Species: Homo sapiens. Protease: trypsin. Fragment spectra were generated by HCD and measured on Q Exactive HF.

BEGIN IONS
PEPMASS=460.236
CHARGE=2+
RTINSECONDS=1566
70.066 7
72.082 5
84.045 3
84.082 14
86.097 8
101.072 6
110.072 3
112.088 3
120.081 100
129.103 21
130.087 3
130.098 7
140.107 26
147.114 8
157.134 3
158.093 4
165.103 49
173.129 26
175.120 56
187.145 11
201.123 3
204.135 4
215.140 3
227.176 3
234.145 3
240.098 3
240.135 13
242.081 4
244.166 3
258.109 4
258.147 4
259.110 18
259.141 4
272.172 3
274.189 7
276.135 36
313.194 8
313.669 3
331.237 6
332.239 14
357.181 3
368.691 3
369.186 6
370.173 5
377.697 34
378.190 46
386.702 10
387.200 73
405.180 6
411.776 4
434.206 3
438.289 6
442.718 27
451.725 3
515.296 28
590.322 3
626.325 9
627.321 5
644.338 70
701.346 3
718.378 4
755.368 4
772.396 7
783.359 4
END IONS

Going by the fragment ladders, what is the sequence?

Taking the precursor at m/z 460.236 with its charge of 2+, we get a neutral mass of 918.457 Da.

Starting from water plus a proton (19.018), the y series reads from the C-terminus:
y1 175.120: +156.102 = R
y3 387.200: +212.080 = a gap that may be D + P (this step gives no order)
y4 515.296: +128.096 = K
y5 644.338: +129.042 = E
y6 772.396: +128.058 = Q
Gap between the last y ion and the whole peptide (MH+): 147.07 = F

b series, reading in from the N-terminus, initial value a proton (1.007):
b2 276.135: +275.128 = a gap that may be F + Q, or K + M(+15.99) (this step gives no order)
b3 405.180: +129.045 = E

Partial sequence: FQEK(212.080 Da)R.

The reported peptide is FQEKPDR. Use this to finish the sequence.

- PD: calculated 212.080, observed 212.080
The peptide's calculated mass is 918.456 Da.

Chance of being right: 99%
Assigned peaks: 70.066 = immonium P, 84.045 = immonium E-H2O, 84.082 = immonium K-NH3, 101.072 = immonium Q, 112.088 = immonium R-NH3, 120.081 = immonium F, 158.093 = y1-NH3, 175.120 = y1, 240.098 = QE-H2O internal, 240.135 = EK-H2O internal, 258.109 = QE internal, 258.147 = EK internal, 259.110 = b2-NH3, 276.135 = b2, 313.669 = y5-H2O++, 369.186 = y3-H2O, 370.173 = y3-NH3, 377.697 = y6-H2O++, 378.190 = y6-NH3++, 386.702 = y6++, 387.200 = y3, 405.180 = b3, 451.725 = prec-NH3++, 515.296 = y4, 626.325 = y5-H2O, 644.338 = y5, 755.368 = y6-NH3, 772.396 = y6